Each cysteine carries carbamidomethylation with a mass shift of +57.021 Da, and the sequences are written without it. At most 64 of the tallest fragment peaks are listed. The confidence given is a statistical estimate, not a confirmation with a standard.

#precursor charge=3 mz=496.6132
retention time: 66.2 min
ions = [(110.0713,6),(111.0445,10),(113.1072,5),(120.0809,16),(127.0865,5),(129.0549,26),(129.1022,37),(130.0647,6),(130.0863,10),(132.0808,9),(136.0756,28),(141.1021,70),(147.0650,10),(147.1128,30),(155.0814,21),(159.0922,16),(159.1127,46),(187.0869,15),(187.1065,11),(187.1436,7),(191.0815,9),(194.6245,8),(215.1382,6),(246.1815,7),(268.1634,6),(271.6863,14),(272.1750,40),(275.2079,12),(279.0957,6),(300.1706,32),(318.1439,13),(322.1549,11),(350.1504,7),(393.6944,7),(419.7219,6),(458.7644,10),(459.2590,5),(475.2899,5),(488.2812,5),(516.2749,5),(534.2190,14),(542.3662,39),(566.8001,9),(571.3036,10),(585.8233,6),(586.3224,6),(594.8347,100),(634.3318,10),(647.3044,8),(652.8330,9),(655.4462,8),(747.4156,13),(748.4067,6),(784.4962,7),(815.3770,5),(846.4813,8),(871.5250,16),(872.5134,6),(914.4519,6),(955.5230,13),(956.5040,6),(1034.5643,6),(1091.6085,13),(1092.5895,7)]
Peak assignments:
147.11 y1
275.21 y2
542.37 y5
271.69 y5^2
655.45 y6
784.50 y7
871.53 y8
1091.61 y10
594.83 y11^2
300.17 b2
129.10 y1-H2O
130.09 y1-NH3
585.82 y11-H2O^2
586.32 y11-NH3^2
815.38 b7-H2O
272.18 a2
127.09 internal PG-CO
155.08 internal PG
268.16 internal PAV
318.14 internal PGY
534.22 internal PGYSE
647.30 internal PGYSEL
136.08 imm Y
159.09 imm W
Sequences that fit:
#1 IWPGYSELPAVKK (very strong)
Molecular formula: C72H110N16O18 | Precursor mass error: -0.4 ppm | Source protein: Cyclin-dependent kinase 11B (CDK11B, P21127) | Species: Homo sapiens | Order taken from the database: I1-W2, G4-Y5, P9-V11

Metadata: Species: Homo sapiens. Sample details: strain: U2OS; treatment: hydroxyurea; time: 24 h; extract: His10-SUMO-2 conjugate purification (denaturing). Proteolysis was carried out with trypsin. Which fragmentation method? HCD.